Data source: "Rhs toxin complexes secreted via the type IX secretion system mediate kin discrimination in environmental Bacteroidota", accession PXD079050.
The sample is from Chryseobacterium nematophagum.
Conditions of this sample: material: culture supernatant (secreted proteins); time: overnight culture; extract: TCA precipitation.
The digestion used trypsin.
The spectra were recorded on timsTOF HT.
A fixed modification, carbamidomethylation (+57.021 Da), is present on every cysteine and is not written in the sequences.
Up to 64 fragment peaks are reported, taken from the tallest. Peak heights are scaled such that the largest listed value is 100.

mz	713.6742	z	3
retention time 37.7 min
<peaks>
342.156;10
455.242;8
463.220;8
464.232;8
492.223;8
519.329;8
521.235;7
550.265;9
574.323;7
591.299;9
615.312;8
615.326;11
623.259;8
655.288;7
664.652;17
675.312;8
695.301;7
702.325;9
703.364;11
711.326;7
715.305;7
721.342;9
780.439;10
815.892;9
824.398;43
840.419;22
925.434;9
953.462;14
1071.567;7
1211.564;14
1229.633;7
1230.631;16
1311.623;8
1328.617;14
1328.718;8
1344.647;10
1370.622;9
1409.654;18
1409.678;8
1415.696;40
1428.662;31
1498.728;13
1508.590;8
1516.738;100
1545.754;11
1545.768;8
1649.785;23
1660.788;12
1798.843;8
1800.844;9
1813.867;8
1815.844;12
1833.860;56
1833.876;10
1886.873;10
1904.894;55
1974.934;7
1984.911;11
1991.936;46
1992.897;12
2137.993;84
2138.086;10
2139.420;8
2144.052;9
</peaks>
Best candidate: FSAWMTADKFNHEAENLK [99%]
PTMs: none
Molecular formula: C96H139N25O29S
Theoretical neutral mass: 2137.9891 Da
Matched intensity: 50%
Backbone bonds with an ion: 12 of 17
Observed mass: 2138.001 Da
Order not fixed by the main ion series: K9-N11, A14-L17
Fragment ions:
<peaks>
342.156;10 ?
455.242;8 ?
463.220;8 ?
464.232;8 a4
492.223;8 b4
519.329;8 ?
521.235;7 ?
550.265;9 ?
574.323;7 y5
591.299;9 ?
615.312;8 y10^2
615.326;11 ?
623.259;8 b5
655.288;7 ?
664.652;17 y17^3
675.312;8 ?
695.301;7 ?
702.325;9 ?
703.364;11 y6
711.326;7 ?
715.305;7 ?
721.342;9 ?
780.439;10 ?
815.892;9 y14-NH3^2
824.398;43 y14^2
840.419;22 y7
925.434;9 ?
953.462;14 ?
1071.567;7 ?
1211.564;14 ?
1229.633;7 y10
1230.631;16 ?
1311.623;8 ?
1328.617;14 ?
1328.718;8 ?
1344.647;10 y11
1370.622;9 ?
1409.654;18 ?
1409.678;8 ?
1415.696;40 y12
1428.662;31 ?
1498.728;13 y13-H2O
1508.590;8 ?
1516.738;100 y13
1545.754;11 ?
1545.768;8 ?
1649.785;23 ?
1660.788;12 ?
1798.843;8 ?
1800.844;9 ?
1813.867;8 ?
1815.844;12 y15-H2O
1833.860;56 y15
1833.876;10 ?
1886.873;10 y16-H2O
1904.894;55 y16
1974.934;7 y17-NH3
1984.911;11 ?
1991.936;46 y17
1992.897;12 b17
2137.993;84 ?
2138.086;10 ?
2139.420;8 ?
2144.052;9 ?
</peaks>